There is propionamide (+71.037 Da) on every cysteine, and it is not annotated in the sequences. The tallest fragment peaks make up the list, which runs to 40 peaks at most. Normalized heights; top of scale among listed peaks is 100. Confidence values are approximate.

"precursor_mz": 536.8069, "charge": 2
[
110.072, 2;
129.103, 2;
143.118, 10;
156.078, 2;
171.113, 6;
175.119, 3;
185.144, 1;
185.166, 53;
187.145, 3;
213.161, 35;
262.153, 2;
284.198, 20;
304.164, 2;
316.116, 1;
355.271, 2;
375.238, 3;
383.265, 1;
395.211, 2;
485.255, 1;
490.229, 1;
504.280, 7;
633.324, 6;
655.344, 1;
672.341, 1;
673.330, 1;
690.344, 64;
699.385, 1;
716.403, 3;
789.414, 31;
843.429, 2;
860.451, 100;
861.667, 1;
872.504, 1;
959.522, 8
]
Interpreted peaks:
* 175.119 = y_1 +R
* 262.153 = y_2 +S
* 375.238 = y_3 +I
* 504.280 = y_4 +E
* 633.324 = y_5 +E
* 690.344 = y_6 +G
* 789.414 = y_7 +V
* 395.211 = y_7²⁺
* 860.451 = y_8 +A
* 959.522 = y_9 +V
* 213.161 = b_2 +LV
* 284.198 = b_3 +A
* 383.265 = b_4 +V
* 843.429 = y_8-NH3
* 185.166 = a_2
* 355.271 = a_4
* 143.118 = internal VA-CO
* 171.113 = internal VA
* 316.116 = internal GEE
Peptide call: LVAVGEEISR
Estimated probability: 0.99
Calculated monoisotopic mass: 1071.5924 Da
Intensity explained: 94%
Bond coverage: 9 of 9
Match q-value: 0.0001

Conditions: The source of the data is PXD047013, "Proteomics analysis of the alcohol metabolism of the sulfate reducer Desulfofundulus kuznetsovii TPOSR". The sample is from Desulfofundulus sp. TPOSR. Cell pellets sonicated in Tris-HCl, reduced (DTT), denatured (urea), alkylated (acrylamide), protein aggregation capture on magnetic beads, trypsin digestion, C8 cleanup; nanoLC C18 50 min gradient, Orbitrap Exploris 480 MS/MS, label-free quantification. Recorded for this sample: strain: TPOSR (DSM 110707); genome: GCF_011393055.1; material: cells; treatment: lactate (20 mM) as electron donor; time: mid-exponential phase. Proteins were subjected to digestion with trypsin. How were the spectra acquired? On Orbitrap Exploris 480, using HCD.